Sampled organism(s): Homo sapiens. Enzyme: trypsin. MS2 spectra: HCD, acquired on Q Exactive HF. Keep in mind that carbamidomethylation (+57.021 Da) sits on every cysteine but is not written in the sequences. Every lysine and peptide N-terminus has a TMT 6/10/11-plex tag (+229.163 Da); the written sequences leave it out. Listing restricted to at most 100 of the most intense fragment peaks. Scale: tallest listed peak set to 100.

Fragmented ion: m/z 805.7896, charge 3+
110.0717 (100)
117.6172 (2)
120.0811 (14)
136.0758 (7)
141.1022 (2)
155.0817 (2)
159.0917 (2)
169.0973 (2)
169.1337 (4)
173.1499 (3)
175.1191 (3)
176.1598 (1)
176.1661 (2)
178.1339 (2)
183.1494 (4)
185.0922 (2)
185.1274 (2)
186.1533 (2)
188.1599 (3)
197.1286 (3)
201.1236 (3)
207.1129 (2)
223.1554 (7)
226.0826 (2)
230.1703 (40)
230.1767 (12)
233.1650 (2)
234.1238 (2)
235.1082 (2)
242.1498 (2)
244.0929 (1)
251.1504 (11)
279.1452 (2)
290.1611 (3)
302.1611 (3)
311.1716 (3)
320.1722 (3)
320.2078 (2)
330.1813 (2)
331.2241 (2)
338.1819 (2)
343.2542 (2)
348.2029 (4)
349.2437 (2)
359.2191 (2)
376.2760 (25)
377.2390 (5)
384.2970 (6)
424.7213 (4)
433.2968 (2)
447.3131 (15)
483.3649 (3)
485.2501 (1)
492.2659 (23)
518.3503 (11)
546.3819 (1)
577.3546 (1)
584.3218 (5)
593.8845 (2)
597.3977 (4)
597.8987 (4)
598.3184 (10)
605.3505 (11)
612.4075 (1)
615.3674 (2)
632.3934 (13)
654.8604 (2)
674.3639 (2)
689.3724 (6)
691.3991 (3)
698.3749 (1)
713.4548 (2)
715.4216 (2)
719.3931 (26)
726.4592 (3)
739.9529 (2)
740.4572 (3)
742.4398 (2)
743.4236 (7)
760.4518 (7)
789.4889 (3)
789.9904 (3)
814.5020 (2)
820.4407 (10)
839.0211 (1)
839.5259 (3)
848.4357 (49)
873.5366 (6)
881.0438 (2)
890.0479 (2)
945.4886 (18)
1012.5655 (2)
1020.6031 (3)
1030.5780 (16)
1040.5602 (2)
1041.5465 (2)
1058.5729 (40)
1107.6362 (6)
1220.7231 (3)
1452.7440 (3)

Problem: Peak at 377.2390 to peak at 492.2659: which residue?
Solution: A difference of 115.0269 is observed; it matches aspartate (D), residue mass 115.0269.

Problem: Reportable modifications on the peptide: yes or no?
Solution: No modifications to list.

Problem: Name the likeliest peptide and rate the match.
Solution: FDLNEPLHLSFLQNAAK (prob. 0.99)

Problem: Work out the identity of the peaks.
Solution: 110.0717: Imm-H, 120.0811: Imm-F, 201.1236: int(LS), 207.1129: int(SF-CO), 223.1554: int(LH-CO), 226.0826: int(NE-H2O), 230.1703: cleaved tag, 235.1082: int(SF), 242.1498: int(LQ), 244.0929: int(NE), 251.1504: int(LH), 320.1722: int(HLS-H2O), 338.1819: int(HLS), 348.2029: int(PLH), 349.2437: a1, 376.2760: y1, 377.2390: b1, 447.3131: y2, 485.2501: int(HLSF), 492.2659: b2, 518.3503: y3, 577.3546: a3, 598.3184: b8^2+, 605.3505: b3, 615.3674: y4-NH3, 632.3934: y4, 654.8604: b9^2+, 689.3724: b10-H2O^2+, 691.3991: a4, 698.3749: b10^2+, 719.3931: b4, 743.4236: y5-NH3, 760.4518: y5, 820.4407: a5, 848.4357: b5, 873.5366: y6, 945.4886: b6, 1020.6031: y7, 1030.5780: a7, 1040.5602: b7-H2O, 1041.5465: b7-NH3, 1058.5729: b7, 1107.6362: y8, 1220.7231: y9

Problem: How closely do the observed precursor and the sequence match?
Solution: Compared with the calculated m/z (805.7861), the error amounts to +4.4 ppm.

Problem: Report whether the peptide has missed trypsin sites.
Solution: No missed sites.

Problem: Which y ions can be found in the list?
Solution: y1, y2, y3, y4, y5, y6, y7, y8 and y9.